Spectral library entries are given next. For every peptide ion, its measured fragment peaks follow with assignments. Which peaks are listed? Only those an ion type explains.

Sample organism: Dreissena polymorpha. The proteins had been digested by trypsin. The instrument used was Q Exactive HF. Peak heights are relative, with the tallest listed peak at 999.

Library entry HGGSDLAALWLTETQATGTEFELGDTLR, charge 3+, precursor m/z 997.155
215.14	59 = int(LT)
230.11	115 = int(TQ)
231.10	80 = int(TE)
272.17	88 = int(LW-CO)
288.20	61 = y2
300.17	74 = int(LW)
355.17	69 = b8++
389.25	310 = y3
411.71	123 = b9++
454.17	75 = b5
504.28	65 = y4
504.75	156 = b10++
549.24	57 = b6-H2O
561.30	388 = y5
567.25	98 = b6
602.81	57 = b12-H2O++
620.28	58 = b7-H2O
638.29	211 = b7
674.38	263 = y6
709.33	500 = b8
794.42	126 = a9
803.43	186 = y7
822.41	999 = b9
826.40	34 = b16++
950.49	351 = y8
980.49	103 = a10
1008.49	519 = b10
1079.54	192 = y9
1121.57	325 = b11
1180.58	194 = y10
1204.61	66 = b12-H2O
1219.59	56 = y11-H2O
1222.62	117 = b12
1237.60	564 = y11
1320.65	70 = y12-H2O
1321.64	84 = y12-H2O 13C
1338.66	493 = y12
1351.67	83 = b13
1391.69	99 = y13-H2O
1409.69	345 = y13
1452.71	60 = b14
1520.73	93 = y14-NH3
1537.74	117 = y14
1638.80	107 = y15
1767.85	35 = y16
1850.88	34 = y17-H2O
1851.85	60 = y17-NH3
1868.89	59 = y17
Estimated confidence: near certain, 99%

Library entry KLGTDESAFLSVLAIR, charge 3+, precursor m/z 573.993
120.08	743 = immonium F
141.10	38 = b3-H2O++
157.13	45 = int(LA-CO)
158.09	41 = y1-NH3
159.11	130 = int(SV-CO)
175.12	249 = y1
183.11	70 = int(LS-H2O)
185.13	53 = int(LA)
187.11	62 = int(SV)
201.12	660 = int(LS)
213.16	23 = int(VL)
245.08	23 = int(DE)
271.18	69 = y2-NH3
282.18	22 = b3-NH3
288.20	98 = y2
300.19	67 = int(LSV)
342.21	80 = y3-NH3
348.19	44 = int(FLS)
357.18	42 = b7-H2O++
359.24	325 = y3
371.23	66 = int(SVLA)
403.15	42 = int(GTDE)
455.30	22 = y4-NH3
472.32	688 = y4
515.29	49 = b5
571.39	311 = y5
644.33	57 = b6
658.43	999 = y6
713.35	80 = b7-H2O
731.36	45 = b7
753.49	24 = y7-H2O
771.51	283 = y7
774.40	61 = a8
784.38	95 = b8-H2O
802.40	411 = b8
918.57	96 = y8
921.47	62 = a9
931.45	59 = b9-H2O
949.46	334 = b9
1062.55	22 = b10
1131.58	102 = b11-H2O
Estimated confidence: near certain, 99%

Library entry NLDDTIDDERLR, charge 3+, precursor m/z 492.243
112.09	52 = immonium R-NH3
175.12	496 = y1
187.14	240 = int(TI-CO)
200.14	942 = a2
203.07	79 = int(DD-CO)
211.11	50 = b2-NH3
215.14	48 = int(TI)
222.66	115 = y3++
228.13	126 = b2
231.06	140 = int(DD)
278.17	142 = y4-H2O++
287.18	999 = y4++
288.20	93 = y2
314.10	53 = int(DDT-H2O)
332.11	147 = int(DDT)
344.69	490 = y5++
402.20	164 = y6++
458.75	205 = y7++
509.27	514 = y8++
556.32	50 = y4-NH3
558.27	95 = y9-NH3++
566.78	439 = y9++
615.29	156 = y10-H2O++
624.30	683 = y10++
671.35	111 = y5-NH3
680.84	93 = y11++
786.38	240 = y6-NH3
Estimated confidence: near certain, 99%